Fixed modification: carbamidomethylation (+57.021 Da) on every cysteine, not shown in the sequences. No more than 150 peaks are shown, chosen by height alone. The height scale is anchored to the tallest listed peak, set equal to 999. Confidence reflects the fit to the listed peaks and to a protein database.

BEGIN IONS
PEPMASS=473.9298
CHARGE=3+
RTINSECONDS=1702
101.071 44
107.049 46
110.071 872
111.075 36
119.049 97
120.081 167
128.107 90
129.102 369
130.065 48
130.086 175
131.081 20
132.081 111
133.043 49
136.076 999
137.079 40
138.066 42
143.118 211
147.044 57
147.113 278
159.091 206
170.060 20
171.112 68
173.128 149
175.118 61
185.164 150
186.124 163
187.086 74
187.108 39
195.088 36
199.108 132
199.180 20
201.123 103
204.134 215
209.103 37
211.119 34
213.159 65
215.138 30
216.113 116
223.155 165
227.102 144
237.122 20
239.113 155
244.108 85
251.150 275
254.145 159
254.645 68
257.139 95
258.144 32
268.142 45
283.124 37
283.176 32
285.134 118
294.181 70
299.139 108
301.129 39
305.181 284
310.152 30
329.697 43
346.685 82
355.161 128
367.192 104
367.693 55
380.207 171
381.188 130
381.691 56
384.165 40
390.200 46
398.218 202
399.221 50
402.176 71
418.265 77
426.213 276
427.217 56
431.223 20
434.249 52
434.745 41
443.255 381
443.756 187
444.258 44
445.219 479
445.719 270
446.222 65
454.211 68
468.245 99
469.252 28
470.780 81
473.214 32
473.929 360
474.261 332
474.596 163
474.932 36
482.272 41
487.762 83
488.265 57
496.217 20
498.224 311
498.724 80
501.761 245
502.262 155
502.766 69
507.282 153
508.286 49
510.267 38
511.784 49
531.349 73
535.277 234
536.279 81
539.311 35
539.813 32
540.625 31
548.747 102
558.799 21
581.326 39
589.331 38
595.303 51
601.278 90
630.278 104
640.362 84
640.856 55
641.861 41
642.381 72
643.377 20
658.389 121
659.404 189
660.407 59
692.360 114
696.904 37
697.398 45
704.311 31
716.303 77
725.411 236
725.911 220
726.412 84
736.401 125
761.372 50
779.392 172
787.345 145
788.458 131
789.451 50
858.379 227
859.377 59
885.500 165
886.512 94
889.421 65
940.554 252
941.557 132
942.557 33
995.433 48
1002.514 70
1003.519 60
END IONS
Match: HLFHPEQLITGK
Certainty: almost certain
Mods: none; Formula: C66H102N18O17; Calculated monoisotopic mass: 1418.7670 Da; Error: +0.4 ppm; Intensity explained: 52%; Taxon: Nezara viridula; Neutral mass: 1418.768 Da; Stretches of unproven order: H1-L2, P5-E6
Peak assignments:
  101.071 Imm-Q
  110.071 Imm-H
  111.075 Imm-H iso1
  120.081 Imm-F
  129.102 y1-H2O
  130.086 y1-NH3
  147.113 y1
  186.124 y2-H2O
  187.108 y2-NH3
  199.108 int(PE-CO)
  201.123 y4-NH3^2+
  204.134 y2
  215.138 int(IT)
  223.155 a2
  227.102 int(PE)
  251.150 b2
  257.139 int(FH-CO)
  258.144 int(FH-CO) iso1
  268.142 b4^2+
  285.134 int(FH)
  305.181 y3
  355.161 int(PEQ)
  380.207 b3-H2O
  381.188 b6^2+
  381.691 b6^2+ iso1
  398.218 b3
  399.221 b3 iso1
  418.265 y4
  434.249 y8-H2O^2+
  434.745 y8-NH3^2+
  443.255 y8^2+
  443.756 y8^2+ iso1
  444.258 y8^2+ iso2
  445.219 b7^2+
  445.719 b7^2+ iso1
  446.222 b7^2+ iso2
  468.245 int(PEQL)
  469.252 int(PEQL) iso1
  473.929 precursor^3+
  474.261 precursor^3+ iso1
  474.596 precursor^3+ iso2
  474.932 precursor^3+ iso3
  501.761 b8^2+
  502.262 b8^2+ iso1
  502.766 b8^2+ iso2
  507.282 a4
  508.286 a4 iso1
  511.784 y9^2+
  531.349 y5
  535.277 b4
  536.279 b4 iso1
  581.326 int(PEQLI)
  642.381 y6-NH3
  659.404 y6
  660.407 y6 iso1
  761.372 b6
  885.500 y8
  889.421 b7
  1002.514 b8
  1003.519 b8 iso1

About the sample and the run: The sample is from Nezara viridula. The proteins underwent trypsin digestion. The instrument was Q Exactive Plus.